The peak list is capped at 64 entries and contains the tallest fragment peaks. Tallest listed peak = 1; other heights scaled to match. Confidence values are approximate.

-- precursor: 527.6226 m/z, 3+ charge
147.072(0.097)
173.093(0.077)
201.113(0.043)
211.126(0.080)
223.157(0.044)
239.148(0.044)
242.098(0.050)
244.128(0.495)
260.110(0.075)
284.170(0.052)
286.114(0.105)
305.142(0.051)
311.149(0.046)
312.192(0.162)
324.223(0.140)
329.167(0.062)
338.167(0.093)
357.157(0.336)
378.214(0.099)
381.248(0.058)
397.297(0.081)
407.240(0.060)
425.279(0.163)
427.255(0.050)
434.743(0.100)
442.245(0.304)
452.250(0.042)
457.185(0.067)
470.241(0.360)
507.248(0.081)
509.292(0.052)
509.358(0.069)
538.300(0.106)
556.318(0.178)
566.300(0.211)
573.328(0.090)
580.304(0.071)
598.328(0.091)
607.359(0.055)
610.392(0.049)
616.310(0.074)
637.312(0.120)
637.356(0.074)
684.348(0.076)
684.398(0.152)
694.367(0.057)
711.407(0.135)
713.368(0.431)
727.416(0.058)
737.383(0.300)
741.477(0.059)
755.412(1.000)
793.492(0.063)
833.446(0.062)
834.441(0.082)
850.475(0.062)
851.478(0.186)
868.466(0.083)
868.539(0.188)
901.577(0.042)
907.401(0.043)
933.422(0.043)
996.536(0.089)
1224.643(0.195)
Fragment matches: 755.41 b7 | 244.13 y2 | 713.37 y7 | 470.24 PMGAL internal | 357.16 PMGA internal | 737.38 b7-H2O | 1224.64 b12 | 851.48 b8-NH3 | 556.32 b5 | 425.28 b4 | 312.19 b3 | 324.22 PLL internal | 538.30 b5-H2O | 147.07 y1 | 260.11 MQ internal | 616.31 y6 | 850.48 b8-H2O | 727.42 a7
Candidate: TPLLMQALPMGALPQ [very strong]
Modifications: none; Calculated monoisotopic mass: 1579.8466 Da; Protein match: HLA class II histocompatibility antigen gamma chain (CD74, P04233); Location: 111-125

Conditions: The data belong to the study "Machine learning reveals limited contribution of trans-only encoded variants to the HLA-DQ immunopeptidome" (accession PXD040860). Source organism: Homo sapiens. Recorded for this sample: run type: fraction series; strain: IHW09013; material: HLA-homozygous B lymphoblastoid cells; medium: RPMI with 15% fetal bovine serum and sodium pyruvate; extract: HLA-DQ-bound peptides (SPVL3 antibody affinity eluate); fraction: RP-HPLC fraction 27. Keep in mind that nobody digested this sample with a protease before measuring it. What were the spectra measured on? TripleTOF 5600.